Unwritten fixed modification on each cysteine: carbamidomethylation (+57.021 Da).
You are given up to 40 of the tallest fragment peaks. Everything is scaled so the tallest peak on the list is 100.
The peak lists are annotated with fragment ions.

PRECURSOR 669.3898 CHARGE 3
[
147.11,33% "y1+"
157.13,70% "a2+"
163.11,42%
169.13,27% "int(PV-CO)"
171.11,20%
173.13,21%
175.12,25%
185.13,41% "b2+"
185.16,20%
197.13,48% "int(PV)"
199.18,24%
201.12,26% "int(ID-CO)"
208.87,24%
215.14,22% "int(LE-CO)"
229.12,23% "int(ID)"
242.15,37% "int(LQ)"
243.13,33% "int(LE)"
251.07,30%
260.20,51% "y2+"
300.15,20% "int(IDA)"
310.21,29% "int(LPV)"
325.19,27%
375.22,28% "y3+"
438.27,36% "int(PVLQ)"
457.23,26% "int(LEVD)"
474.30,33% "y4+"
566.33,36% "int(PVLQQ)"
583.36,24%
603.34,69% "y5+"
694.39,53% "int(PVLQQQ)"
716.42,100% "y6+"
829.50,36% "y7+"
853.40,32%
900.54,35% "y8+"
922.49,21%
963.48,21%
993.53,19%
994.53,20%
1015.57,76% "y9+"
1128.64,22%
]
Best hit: ALPVLQQQIDALLEVDIK
Confidence: almost certain
Modified residues: none
Formula: C91H156N22O28
Theoretical neutral mass: 2005.1459 Da
Share of listed intensity explained: 72%
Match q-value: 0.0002

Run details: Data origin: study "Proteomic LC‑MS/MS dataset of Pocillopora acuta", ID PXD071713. This one is from Pocillopora acuta. Sample details: material: whole larvae (pool of 10); time: stage 4 settler. Digest: trypsin. Recorded with HCD fragmentation (instrument: Q Exactive HF).